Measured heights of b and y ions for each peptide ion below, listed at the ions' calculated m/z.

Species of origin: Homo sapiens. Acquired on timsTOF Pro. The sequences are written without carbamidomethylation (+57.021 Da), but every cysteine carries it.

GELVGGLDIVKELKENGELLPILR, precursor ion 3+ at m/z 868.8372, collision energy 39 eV
300.155	86	b3
498.340	51	y4
611.424	61	y5
626.351	51	b7
724.508	58	y6
854.462	47	b9
910.572	41	y8
941.002	100	b18++
990.080	35	y17++
997.544	78	b19++
1024.615	23	y9
1046.622	82	y18++
1103.644	53	y20++

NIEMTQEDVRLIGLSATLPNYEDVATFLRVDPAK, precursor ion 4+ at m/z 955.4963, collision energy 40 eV
315.203	100	y3
357.177	57	b3
488.217	83	b4
665.327	64	b11++
885.956	9	b16++
917.970	76	y16++
936.480	83	b17++
974.512	59	y17++
1104.071	98	y20++
1189.124	84	y22++

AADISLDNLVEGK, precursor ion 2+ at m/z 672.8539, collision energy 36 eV
258.108	81	b3
333.177	92	y3
432.245	100	y4
458.225	74	b5
571.309	30	b6
774.399	75	y7
887.483	88	y8
974.515	97	y9
1087.599	95	y10

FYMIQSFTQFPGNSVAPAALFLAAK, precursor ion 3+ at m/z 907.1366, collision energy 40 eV
442.180	45	b3
451.279	100	y9++
549.340	65	y5
662.424	60	y6
683.322	47	b5
713.906	92	y15++
733.461	61	y7
770.354	83	b6
787.440	54	y16++
804.498	46	y8
901.551	66	y9
972.588	62	y10
1071.656	68	y11
1146.529	60	b9

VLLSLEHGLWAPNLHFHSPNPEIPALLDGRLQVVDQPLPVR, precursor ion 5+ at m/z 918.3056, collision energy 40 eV
291.192	9	y5++
574.827	91	b10++
709.436	54	y6
792.461	63	b7
840.965	100	b15++
852.991	9	y15++
993.578	64	y18++
1050.120	45	y19++
1132.092	50	b20++
1301.682	81	b23++

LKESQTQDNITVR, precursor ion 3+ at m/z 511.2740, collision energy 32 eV
371.229	80	b3
375.235	100	y3
586.320	62	b5
602.362	43	y5
687.367	67	b6
845.448	78	y7
946.495	43	y8

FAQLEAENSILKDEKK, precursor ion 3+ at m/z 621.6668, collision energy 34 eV
275.208	87	y2
347.171	88	b3
404.250	66	y3
460.255	29	b4
519.277	53	y4
637.851	63	y11++
647.372	78	y5
702.372	90	y12++
758.914	91	y13++
760.456	55	y6
789.378	100	b7
822.944	93	y14++
858.462	18	y15++
873.540	89	y7
960.572	75	y8

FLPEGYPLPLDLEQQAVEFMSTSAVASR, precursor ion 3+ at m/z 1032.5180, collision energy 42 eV
262.151	62	y2
333.188	87	y3
432.257	46	y4
503.294	40	y5
544.277	42	b5
590.326	65	y6
691.373	68	y7
707.340	62	b6
742.364	60	y14++
778.405	94	y8
804.393	43	b7
909.446	88	y9
917.477	58	b8
1056.514	61	y10
1127.614	44	b10
1185.557	47	y11
1195.107	100	y22++
1284.625	32	y12
1355.662	35	y13
1355.725	34	b12
1611.780	41	y15

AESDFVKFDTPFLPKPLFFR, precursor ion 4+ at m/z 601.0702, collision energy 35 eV
404.247	77	y6++
582.340	60	y4
631.376	96	y10++
649.283	28	b6
679.393	77	y5
681.900	83	y11++
807.488	100	y6
812.948	48	y13++
876.995	44	y14++
904.540	77	y7
1017.624	37	y8
1140.521	15	b10
1164.693	46	y9
1362.793	63	y11

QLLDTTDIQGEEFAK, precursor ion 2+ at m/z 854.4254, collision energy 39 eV
242.150	50	b2
355.234	46	b3
494.261	100	y4
571.309	63	b5
623.304	43	y5
672.356	51	b6
680.325	86	y6
808.384	26	y7
900.467	60	b8
921.468	40	y8
1036.495	32	y9
1137.542	60	y10
1238.590	46	y11
1466.701	65	y13

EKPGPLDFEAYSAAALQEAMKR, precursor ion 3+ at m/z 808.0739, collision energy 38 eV
355.198	53	b3
505.292	100	y4
588.314	82	y11++
634.334	84	y5
669.845	40	y12++
703.335	90	b13++
738.854	92	b14++
762.393	50	y6
875.477	55	y7
884.451	54	b8
900.933	21	y16++
946.514	29	y8
1006.001	10	y18++
1083.038	50	y20++
1084.531	47	b10
1088.588	40	y10
1124.551	47	b21++
1175.620	54	y11
1405.663	39	b13
1476.701	72	b14